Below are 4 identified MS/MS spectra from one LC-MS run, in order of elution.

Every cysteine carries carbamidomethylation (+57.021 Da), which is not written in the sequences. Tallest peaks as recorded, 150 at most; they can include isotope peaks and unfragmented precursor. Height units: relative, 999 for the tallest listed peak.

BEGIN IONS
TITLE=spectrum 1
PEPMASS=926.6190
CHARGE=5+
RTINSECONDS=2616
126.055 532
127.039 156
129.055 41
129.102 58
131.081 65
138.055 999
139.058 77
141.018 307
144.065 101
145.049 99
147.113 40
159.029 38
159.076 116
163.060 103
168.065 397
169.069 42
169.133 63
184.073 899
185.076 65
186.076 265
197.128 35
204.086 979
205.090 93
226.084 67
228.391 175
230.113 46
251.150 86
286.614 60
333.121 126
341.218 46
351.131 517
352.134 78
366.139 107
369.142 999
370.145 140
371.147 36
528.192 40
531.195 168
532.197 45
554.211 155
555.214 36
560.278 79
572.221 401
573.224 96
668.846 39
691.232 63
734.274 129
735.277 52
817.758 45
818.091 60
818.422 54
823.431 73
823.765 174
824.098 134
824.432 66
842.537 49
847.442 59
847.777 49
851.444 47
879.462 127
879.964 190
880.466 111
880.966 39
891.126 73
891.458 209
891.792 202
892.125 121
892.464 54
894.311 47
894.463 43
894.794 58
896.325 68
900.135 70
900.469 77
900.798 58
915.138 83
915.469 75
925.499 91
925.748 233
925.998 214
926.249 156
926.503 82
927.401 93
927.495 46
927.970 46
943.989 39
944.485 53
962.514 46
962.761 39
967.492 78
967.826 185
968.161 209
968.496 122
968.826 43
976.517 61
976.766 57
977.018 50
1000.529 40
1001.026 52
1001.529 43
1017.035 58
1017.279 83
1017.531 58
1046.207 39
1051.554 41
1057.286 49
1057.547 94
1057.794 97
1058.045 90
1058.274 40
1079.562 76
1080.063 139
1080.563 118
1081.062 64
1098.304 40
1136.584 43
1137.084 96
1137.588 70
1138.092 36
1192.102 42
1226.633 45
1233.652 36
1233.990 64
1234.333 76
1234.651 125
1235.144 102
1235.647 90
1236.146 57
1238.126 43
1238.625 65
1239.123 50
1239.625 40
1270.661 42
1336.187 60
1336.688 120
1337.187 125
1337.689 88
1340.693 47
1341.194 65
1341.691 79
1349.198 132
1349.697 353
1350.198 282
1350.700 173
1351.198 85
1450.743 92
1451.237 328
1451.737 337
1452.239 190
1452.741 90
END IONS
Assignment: SAAPVNGTLEPWRPISPNHISPNSR with an N-glycan of about 1931 Da, composition not settled, taking the precursor as the M+1 isotope peak
Confidence in the match: high, 90%
Identified fragments:
a2: 131.08
oxonium HexNAc fragment: 138.06
oxonium HexNAc fragment iso1: 139.06
oxonium HexNAc fragment: 144.07
b2: 159.08
oxonium HexNAc-2H2O: 168.07
oxonium HexNAc-2H2O iso1: 169.07
oxonium HexNAc-H2O: 186.08
oxonium HexNAc: 204.09
oxonium HexNAc iso1: 205.09
b3: 230.11
oxonium HexHexNAc: 366.14
oxonium Hex2HexNAc: 528.19
y5: 560.28
y22^3: 823.43
y22^3 iso1: 823.77
y22^3 iso2: 824.10
y22^3 iso3: 824.43
y15^2: 879.46
y15^2 iso1: 879.96
y15^2 iso2: 880.47
y15^2 iso3: 880.97
y16^2: 943.99
b18^2: 944.49
Y1^3: 967.49
Y1^3 iso1: 967.83
Y1^3 iso2: 968.16
Y1^3 iso3: 968.50
y17^2: 1000.53
y17^2 iso1: 1001.03
y17^2 iso2: 1001.53
y19^2: 1079.56
y19^2 iso1: 1080.06
y19^2 iso2: 1080.56
y19^2 iso3: 1081.06
y20^2: 1136.58
y20^2 iso1: 1137.08
y20^2 iso2: 1137.59
y20^2 iso3: 1138.09
y22^2: 1234.65
y22^2 iso1: 1235.14
y22^2 iso2: 1235.65
y22^2 iso3: 1236.15
Y0^2: 1349.20
Y0^2 iso1: 1349.70
Y0^2 iso2: 1350.20
Y0^2 iso3: 1350.70
Y1^2: 1450.74

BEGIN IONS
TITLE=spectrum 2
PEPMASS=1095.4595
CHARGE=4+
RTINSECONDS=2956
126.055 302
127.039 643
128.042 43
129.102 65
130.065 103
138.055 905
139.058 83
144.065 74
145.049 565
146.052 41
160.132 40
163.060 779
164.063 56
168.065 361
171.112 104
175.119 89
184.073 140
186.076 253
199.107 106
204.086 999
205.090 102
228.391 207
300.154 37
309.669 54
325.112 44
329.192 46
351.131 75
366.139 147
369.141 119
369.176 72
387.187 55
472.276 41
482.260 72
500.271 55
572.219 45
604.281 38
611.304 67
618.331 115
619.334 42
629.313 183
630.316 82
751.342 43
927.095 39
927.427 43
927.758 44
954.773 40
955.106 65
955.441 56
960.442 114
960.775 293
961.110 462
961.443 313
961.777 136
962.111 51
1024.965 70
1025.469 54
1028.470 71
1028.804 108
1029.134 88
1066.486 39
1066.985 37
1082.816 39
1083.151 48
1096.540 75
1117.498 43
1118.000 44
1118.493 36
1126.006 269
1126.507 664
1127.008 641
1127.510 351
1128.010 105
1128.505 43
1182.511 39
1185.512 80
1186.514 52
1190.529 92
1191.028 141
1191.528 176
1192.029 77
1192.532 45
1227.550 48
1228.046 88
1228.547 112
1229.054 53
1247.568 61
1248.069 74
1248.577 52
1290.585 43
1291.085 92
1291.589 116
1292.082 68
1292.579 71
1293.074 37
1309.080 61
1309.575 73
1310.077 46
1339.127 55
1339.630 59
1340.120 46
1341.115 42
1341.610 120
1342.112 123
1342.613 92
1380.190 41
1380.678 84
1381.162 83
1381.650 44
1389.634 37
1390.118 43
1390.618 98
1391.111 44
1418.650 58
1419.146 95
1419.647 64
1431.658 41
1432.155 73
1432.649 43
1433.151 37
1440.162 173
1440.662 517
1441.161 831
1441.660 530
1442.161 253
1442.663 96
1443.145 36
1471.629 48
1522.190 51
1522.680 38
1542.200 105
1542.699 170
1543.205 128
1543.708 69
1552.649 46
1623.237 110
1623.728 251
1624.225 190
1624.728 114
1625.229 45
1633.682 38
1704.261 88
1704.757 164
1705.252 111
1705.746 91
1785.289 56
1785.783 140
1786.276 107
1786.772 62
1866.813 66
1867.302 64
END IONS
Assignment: TPTSLEPCGNN[Glycan:HexNAc2Hex8]VTVFYYDAESRR
Confidence in the match: high, 90%
Formula: C179H280N34O90S
Identified fragments:
oxonium HexNAc fragment: 138.06
oxonium HexNAc fragment iso1: 139.06
oxonium HexNAc fragment: 144.07
oxonium HexNAc-2H2O: 168.07
a2: 171.11
y1: 175.12
oxonium HexNAc-H2O: 186.08
b2: 199.11
oxonium HexNAc: 204.09
oxonium HexNAc iso1: 205.09
b3: 300.15
y5^2: 309.67
oxonium HexHexNAc: 366.14
b4-H2O: 369.18
b4: 387.19
a5: 472.28
b5-H2O: 482.26
b5: 500.27
b6-H2O: 611.30
y5: 618.33
y5 iso1: 619.33
b6: 629.31
b6 iso1: 630.32
Y1^3: 960.44
Y1^3 iso1: 960.78
Y1^3 iso2: 961.11
Y1^3 iso3: 961.44
y11-NH3: 1389.63
Y1^2: 1440.16
Y1^2 iso1: 1440.66
Y1^2 iso2: 1441.16
Y1^2 iso3: 1441.66

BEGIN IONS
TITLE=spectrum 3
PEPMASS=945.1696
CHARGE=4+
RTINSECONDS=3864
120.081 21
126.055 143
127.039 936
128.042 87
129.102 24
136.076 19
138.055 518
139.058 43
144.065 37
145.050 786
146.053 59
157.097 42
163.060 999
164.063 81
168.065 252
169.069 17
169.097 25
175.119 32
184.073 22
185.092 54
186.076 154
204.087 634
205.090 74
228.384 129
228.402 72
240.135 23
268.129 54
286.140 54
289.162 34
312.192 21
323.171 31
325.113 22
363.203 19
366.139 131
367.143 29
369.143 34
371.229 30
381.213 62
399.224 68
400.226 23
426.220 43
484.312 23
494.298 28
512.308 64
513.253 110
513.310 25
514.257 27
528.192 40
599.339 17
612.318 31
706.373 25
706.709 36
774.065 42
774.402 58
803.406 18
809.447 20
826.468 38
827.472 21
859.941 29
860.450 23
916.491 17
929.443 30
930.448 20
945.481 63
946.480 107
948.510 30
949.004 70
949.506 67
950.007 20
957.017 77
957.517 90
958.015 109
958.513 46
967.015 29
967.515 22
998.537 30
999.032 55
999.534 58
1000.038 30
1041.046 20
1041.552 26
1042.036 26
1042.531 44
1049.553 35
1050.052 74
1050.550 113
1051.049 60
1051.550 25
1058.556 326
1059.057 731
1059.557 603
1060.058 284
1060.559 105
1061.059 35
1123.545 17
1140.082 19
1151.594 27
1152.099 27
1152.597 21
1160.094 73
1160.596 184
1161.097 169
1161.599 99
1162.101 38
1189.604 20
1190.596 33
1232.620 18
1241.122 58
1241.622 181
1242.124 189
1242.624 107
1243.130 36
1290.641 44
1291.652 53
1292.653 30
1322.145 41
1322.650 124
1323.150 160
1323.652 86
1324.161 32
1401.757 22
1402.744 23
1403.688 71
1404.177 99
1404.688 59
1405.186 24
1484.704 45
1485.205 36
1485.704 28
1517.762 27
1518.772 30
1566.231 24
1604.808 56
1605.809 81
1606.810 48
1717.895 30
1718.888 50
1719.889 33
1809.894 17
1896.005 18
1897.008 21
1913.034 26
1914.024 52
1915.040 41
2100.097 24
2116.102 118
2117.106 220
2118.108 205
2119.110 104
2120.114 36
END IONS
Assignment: SPTLLSNLTFLNVSHNR and an N-glycan of composition HexNAc2Hex9 (+1864.634 Da), position not fixed by the fragments
Confidence in the match: high, 90%
Identified fragments:
imm F: 120.08
oxonium HexNAc fragment: 138.06
oxonium HexNAc fragment iso1: 139.06
oxonium HexNAc fragment: 144.07
a2: 157.10
oxonium HexNAc-2H2O: 168.07
oxonium HexNAc-2H2O iso1: 169.07
y1: 175.12
b2: 185.09
oxonium HexNAc-H2O: 186.08
oxonium HexNAc: 204.09
oxonium HexNAc iso1: 205.09
b3-H2O: 268.13
b3: 286.14
y2: 289.16
internal-PTL: 312.19
oxonium HexHexNAc: 366.14
oxonium HexHexNAc iso1: 367.14
a4: 371.23
b4-H2O: 381.21
b4: 399.22
b4 iso1: 400.23
y3: 426.22
a5: 484.31
b5-H2O: 494.30
b5: 512.31
y4: 513.25
b5 iso1: 513.31
y4 iso1: 514.26
oxonium Hex2HexNAc: 528.19
b6: 599.34
y5: 612.32
b8-NH3: 809.45
b8: 826.47
b8 iso1: 827.47
Y0^2: 957.02
Y0^2 iso1: 957.52
Y0^2 iso2: 958.02
Y0^2 iso3: 958.51
Y1^2: 1058.56
Y1^2 iso1: 1059.06
Y1^2 iso2: 1059.56
Y1^2 iso3: 1060.06
Y2^2: 1160.09
Y2^2 iso1: 1160.60
Y2^2 iso2: 1161.10
Y2^2 iso3: 1161.60
Y3^2: 1241.12
Y4^2: 1322.15
Y4^2 iso1: 1322.65
Y4^2 iso2: 1323.15
Y4^2 iso3: 1323.65
Y0: 1913.03
Y0 iso1: 1914.02
Y0 iso2: 1915.04
Y1: 2116.10
Y1 iso1: 2117.11
Y1 iso2: 2118.11
Y1 iso3: 2119.11

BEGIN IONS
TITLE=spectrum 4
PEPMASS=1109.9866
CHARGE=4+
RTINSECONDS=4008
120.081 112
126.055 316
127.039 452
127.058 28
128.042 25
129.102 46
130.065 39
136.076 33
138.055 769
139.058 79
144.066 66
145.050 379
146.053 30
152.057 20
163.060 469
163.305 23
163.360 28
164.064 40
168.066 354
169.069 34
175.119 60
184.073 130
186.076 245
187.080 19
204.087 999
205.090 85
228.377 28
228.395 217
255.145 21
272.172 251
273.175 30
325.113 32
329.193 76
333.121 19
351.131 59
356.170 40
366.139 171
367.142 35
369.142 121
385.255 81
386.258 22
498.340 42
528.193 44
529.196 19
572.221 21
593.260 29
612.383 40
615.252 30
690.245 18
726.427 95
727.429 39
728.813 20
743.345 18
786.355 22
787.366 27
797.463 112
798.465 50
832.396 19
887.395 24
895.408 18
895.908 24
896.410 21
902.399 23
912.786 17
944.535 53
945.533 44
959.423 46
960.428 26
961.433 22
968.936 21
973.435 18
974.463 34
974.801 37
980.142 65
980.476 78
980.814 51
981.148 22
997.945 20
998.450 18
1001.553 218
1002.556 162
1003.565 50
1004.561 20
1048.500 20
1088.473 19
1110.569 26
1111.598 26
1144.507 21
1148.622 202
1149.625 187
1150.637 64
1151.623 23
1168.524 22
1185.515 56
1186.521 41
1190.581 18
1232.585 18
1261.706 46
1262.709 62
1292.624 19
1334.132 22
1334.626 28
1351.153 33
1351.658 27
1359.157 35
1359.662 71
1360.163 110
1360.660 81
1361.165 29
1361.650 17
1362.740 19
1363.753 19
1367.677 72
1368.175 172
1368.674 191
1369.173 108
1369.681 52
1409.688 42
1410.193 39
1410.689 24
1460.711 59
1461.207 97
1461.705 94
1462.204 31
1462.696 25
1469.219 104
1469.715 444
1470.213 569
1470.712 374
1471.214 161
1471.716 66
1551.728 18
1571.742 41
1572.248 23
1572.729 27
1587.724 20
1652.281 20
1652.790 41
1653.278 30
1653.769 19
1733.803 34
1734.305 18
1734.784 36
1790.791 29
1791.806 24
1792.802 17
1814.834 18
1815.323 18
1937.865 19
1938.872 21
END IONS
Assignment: FAHGSDKTDANN[Glycan:HexNAc2Hex8]NTLFGFANNLLPR
Confidence in the match: high, 90%
Formula: C184H286N38O88
Identified fragments:
imm F: 120.08
oxonium HexNAc fragment: 138.06
oxonium HexNAc fragment iso1: 139.06
oxonium HexNAc fragment: 144.07
oxonium HexNAc-2H2O: 168.07
oxonium HexNAc-2H2O iso1: 169.07
y1: 175.12
oxonium HexNAc-H2O: 186.08
oxonium HexNAc-H2O iso1: 187.08
oxonium HexNAc: 204.09
oxonium HexNAc iso1: 205.09
y2-NH3: 255.15
y2: 272.17
y2 iso1: 273.18
b3: 356.17
oxonium HexHexNAc: 366.14
oxonium HexHexNAc iso1: 367.14
y3: 385.26
y3 iso1: 386.26
y4: 498.34
oxonium Hex2HexNAc: 528.19
oxonium Hex2HexNAc iso1: 529.20
y5: 612.38
b6: 615.25
y6: 726.43
y6 iso1: 727.43
b14-NH3^2: 728.81
b7: 743.35
y7: 797.46
y7 iso1: 798.47
b17-NH3^2: 887.40
b17^2: 895.91
b17^2 iso1: 896.41
y8: 944.54
y8 iso1: 945.53
b9: 959.42
b9 iso1: 960.43
b9 iso2: 961.43
y9: 1001.55
y9 iso1: 1002.56
y9 iso2: 1003.57
y9 iso3: 1004.56
b11: 1144.51
y10: 1148.62
y10 iso1: 1149.63
y10 iso2: 1150.64
y11: 1261.71
y11 iso1: 1262.71
Y0^2: 1367.68
Y0^2 iso1: 1368.18
Y0^2 iso2: 1368.67
Y0^2 iso3: 1369.17
Y1^2: 1469.22
b18: 1937.87
b18 iso1: 1938.87

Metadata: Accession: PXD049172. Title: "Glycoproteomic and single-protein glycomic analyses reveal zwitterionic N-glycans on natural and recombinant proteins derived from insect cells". The study's record names Spodoptera frugiperda and Trichoplusia ni. Qualitative glycoproteomic survey of the native N-glycoproteome of insect cell lines used for recombinant protein production, looking for non-human glycan features such as phosphorylcholine and glucuronic acid. Whole-cell tryptic digests were enriched for glycopeptides by ion-pairing HILIC, and individual fractions were analysed by LC-MS/MS. These runs are fractions of a single pooled Sf9 sample. Sample details: strain: Sf9; material: whole cell lysate; medium: IPL-41 medium without additives; time: 4 days; extract: tryptic glycopeptides, IP-HILIC enriched; fraction: IP-HILIC fraction 35. The digest was prepared with trypsin. What were the spectra measured on? Orbitrap Exploris 480.